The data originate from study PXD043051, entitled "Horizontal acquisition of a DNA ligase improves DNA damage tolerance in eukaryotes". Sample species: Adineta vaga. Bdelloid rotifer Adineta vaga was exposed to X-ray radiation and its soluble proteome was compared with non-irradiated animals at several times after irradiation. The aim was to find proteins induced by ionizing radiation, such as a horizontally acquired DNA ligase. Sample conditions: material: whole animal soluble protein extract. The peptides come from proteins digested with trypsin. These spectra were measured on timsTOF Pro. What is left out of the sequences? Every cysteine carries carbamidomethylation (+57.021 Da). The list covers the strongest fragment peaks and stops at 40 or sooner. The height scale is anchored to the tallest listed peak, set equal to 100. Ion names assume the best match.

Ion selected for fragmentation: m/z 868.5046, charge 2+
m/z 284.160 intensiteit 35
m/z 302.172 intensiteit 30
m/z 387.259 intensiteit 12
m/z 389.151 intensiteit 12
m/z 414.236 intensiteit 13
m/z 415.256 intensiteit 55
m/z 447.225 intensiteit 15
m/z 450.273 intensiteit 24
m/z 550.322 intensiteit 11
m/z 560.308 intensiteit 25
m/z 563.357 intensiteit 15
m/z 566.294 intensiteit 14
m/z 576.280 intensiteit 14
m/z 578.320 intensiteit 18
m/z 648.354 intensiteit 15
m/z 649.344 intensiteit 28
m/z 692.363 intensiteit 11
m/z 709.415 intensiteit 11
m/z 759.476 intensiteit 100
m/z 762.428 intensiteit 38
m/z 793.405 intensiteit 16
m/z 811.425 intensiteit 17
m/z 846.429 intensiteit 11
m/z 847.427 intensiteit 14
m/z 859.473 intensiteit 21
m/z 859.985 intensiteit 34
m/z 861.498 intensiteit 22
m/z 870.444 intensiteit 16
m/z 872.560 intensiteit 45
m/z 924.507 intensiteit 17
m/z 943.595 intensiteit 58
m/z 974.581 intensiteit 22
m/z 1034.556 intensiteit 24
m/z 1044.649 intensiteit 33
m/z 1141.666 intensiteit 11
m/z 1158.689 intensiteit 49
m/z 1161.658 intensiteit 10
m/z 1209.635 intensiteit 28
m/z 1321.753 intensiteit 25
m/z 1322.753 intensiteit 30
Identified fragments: 284.160 b3-H2O+, 302.172 b3+, 387.259 a4+, 415.256 b4+, 450.273 y4+, 550.322 a5+, 560.308 b5-H2O+, 563.357 y5+, 578.320 b5+, 692.363 b6+, 709.415 y13-NH3++, 759.476 y7+, 793.405 b7+, 846.429 b8-H2O+, 847.427 b8-NH3+, 859.985 p-NH3++, 872.560 y8+, 943.595 y9+, 1044.649 y10+, 1141.666 y11-NH3+, 1158.689 y11+, 1321.753 y12+, 1322.753 y12+ isotope
Top candidate: TTVIYNTALPVIFGVK (high)
Modified residues: none
Molecular formula: C83H134N18O22
Monoisotopic mass: 1734.9920 Da
Share of listed intensity explained: 68%
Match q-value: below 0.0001
Neutral mass: 1734.995 Da
Stretches of unproven order: T1-V3, P10-V11, F13-K16
Likely co-fragmented peptide: FINNSWLVINNVFR (2+, m/z 868.47): 576.280 b5+, 649.344 y5+, 762.428 y6+, 861.498 y7+, 974.581 y8+